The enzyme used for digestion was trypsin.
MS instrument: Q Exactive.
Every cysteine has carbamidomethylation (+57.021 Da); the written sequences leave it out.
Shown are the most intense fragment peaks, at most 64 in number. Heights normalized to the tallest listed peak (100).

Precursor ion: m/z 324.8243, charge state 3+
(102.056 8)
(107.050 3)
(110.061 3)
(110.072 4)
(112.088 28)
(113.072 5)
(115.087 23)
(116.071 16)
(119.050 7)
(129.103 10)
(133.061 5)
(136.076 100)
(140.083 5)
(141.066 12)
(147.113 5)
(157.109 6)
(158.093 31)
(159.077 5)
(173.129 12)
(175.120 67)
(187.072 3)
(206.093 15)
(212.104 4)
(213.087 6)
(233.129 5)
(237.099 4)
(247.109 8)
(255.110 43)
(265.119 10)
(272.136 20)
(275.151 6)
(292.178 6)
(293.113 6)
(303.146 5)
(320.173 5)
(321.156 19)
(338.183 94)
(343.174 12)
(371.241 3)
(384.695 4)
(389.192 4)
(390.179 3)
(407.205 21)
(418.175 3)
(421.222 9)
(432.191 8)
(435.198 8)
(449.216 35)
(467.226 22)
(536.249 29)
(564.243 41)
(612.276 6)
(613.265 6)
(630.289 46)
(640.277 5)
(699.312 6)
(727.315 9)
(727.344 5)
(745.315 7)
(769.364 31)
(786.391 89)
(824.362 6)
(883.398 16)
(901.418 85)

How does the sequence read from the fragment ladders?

From precursor m/z 324.8243 and charge 3+, the neutral mass comes to 971.451 Da.

y ladder, starting at 19.018 for water plus a proton, read from the C-terminus:
y1 175.120: +156.102 = R
y2 338.183: +163.063 = Y
y3 467.226: +129.043 = E
y4 630.289: +163.063 = Y
y5 786.391: +156.102 = R
y6 901.418: +115.027 = D
From the last y ion to the intact peptide (MH+): 71.04 = A

b series, reading in from the N-terminus, initial value a proton (1.007):
b? 187.072: +186.065 = maybe W, or A + D, or E + G; order not shown
b? 343.174: +156.102 = R

Result: ADRYEYR, 971.446 Da (calculated).

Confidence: 99%
Assignments: y1 (175.120), y2 (338.183), y3 (467.226), y4 (630.289), y5 (786.391), y6 (901.418), b2 (187.072), b3 (343.174), y1-H2O (157.109), y1-NH3 (158.093), y2-H2O (320.173), y2-NH3 (321.156), y3-H2O (449.216), y4-H2O (612.276), y4-NH3 (613.265), y5-NH3 (769.364), y5-H2O^2 (384.695), a2 (159.077), YE-CO internal (265.119), DR internal (272.136), YE internal (293.113), DRY internal (435.198), DRYE internal (564.243), immonium E (102.056), immonium R-NH3 (112.088), immonium Y (136.076)